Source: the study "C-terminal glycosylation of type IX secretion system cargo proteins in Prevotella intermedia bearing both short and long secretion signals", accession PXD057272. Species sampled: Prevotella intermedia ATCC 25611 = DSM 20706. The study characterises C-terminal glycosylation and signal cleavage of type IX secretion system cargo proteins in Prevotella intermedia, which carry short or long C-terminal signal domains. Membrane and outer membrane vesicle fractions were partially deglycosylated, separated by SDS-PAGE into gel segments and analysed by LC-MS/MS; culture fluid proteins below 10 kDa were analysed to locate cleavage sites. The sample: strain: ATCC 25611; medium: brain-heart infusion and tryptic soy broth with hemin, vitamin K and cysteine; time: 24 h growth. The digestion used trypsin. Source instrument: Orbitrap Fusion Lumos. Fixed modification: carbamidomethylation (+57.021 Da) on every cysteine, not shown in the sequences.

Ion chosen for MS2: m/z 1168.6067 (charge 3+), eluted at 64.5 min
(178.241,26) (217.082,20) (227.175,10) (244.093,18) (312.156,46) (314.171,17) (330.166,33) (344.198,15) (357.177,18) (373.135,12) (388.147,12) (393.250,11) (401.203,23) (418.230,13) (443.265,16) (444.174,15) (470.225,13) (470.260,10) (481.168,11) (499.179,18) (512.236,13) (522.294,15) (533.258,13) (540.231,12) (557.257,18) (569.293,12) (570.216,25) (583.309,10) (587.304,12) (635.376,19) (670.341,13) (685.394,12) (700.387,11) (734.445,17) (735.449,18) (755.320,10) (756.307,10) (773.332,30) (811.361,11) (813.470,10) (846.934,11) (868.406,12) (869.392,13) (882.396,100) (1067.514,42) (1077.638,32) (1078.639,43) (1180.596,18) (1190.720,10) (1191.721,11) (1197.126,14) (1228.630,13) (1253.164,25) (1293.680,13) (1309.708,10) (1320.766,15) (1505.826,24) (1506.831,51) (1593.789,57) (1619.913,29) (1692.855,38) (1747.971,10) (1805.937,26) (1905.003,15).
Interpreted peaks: 418.23 -> y_4, 533.26 -> y_5 +D, 882.40 -> y_8 +PHD, 1067.51 -> y_10 +GK, 1180.60 -> y_11 +L, 1293.68 -> y_12 +I, 1593.79 -> y_15 +GNE, 1692.86 -> y_16 +V, 846.93 -> y_16++, 1805.94 -> y_17 +I, 1905.00 -> y_18 +V, 1253.16 -> y_24++, 1309.71 -> y_25++ +I, 217.08 -> b_2 +DT, 330.17 -> b_3 +I, 401.20 -> b_4 +A, 773.33 -> b_7 +ENE, 312.16 -> b_3-H2O, 512.24 -> b_5-H2O, 755.32 -> b_7-H2O, 756.31 -> b_7-NH3, 868.41 -> b_8-H2O, 869.39 -> b_8-NH3, 227.18 -> internal LI, 244.09 -> internal EN, 314.17 -> internal IAE, 357.18 -> internal NEL, 373.14 -> internal ENE, 444.17 -> internal AENE, 470.26 -> internal NELI
Matches: {"DTIAENELIITADTVVIVGNEILGKPHDDAEAK": 0.99}
Mods: none
Elemental formula: C152H251N39O55
Calculated mass: 3502.8043 Da
Precursor mass error: -1.7 ppm
Explained intensity: 54%
Bonds covered: 16 of 32
Protein: dTTP/UTP pyrophosphatase (maf, A0A2M8TJF2)
Protein's organism: Prevotella intermedia
Neutral mass: 3502.798 Da
Likely interfering peptide: EDGSQAQLGEELPFVVIEFVK, 2+, precursor 1167.59. Ions: 393.25 -> y_3, 522.29 -> y_4, 635.38 -> y_5, 734.45 -> y_6, 1077.64 -> y_9, 1190.72 -> y_10, 1505.83 -> y_13